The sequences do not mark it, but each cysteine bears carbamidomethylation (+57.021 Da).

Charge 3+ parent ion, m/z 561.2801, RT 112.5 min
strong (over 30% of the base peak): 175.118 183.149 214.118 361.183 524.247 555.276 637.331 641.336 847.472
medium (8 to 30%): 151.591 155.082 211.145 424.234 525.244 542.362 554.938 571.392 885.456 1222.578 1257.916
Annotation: {"y1": 175.118, "y4": 524.247, "y5": 637.331, "y7": 847.472, "y7++": 424.234, "y10": 1222.578, "b3": 214.118, "b4": 361.183, "precursor-H2O+++": 555.276, "internal PL-CO": 183.149, "internal PL": 211.145}
Proposed peptides:
* AAAFVMDEPLLYGER, 99%
Formula: C76H116N18O23S
Theoretical neutral mass: 1680.8181 Da
Precursor mass error: +0.2 ppm
Intensity explained: 69%
Neutral mass: 1680.818 Da
Residues whose order the peaks leave open: M6-E8, P9-L10, Y12-E14

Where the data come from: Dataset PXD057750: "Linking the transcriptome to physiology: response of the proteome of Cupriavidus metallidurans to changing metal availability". The sample comes from Cupriavidus metallidurans CH34. The sample: medium: Tris-buffered mineral salt medium with sodium gluconate. Digestion protease: trypsin. The mass spectrometer used was Orbitrap Exploris 480, with HCD as the fragmentation method.